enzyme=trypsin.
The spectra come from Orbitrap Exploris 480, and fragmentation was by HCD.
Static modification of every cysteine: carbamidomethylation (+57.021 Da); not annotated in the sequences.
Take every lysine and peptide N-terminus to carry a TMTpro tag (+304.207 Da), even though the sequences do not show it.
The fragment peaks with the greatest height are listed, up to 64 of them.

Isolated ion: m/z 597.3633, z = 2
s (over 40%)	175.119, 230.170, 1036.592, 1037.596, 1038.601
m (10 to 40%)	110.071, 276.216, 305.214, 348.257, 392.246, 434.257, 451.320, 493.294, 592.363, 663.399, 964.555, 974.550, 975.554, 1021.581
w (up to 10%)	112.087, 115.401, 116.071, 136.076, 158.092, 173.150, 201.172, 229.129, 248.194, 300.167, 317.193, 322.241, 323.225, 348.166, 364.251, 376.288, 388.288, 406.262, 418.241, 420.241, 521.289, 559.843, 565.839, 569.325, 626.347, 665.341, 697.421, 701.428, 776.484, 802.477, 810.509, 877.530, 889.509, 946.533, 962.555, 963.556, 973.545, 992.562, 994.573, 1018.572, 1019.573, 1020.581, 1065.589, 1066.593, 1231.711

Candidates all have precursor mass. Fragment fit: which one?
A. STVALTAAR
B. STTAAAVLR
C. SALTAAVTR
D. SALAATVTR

A

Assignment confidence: 0.99
Fragment matches: 175.12 = y1; 663.40 = b4; 305.21 = whole tag; 493.29 = b2; 592.36 = b3; 392.25 = b1; 158.09 = y1-17; 112.09 = immonium R-17; 776.48 = b5; 229.13 = y2-17; 877.53 = b6; 701.43 = y7; 802.48 = y8; 364.25 = a1; 317.19 = y3; 300.17 = y3-17; 418.24 = y4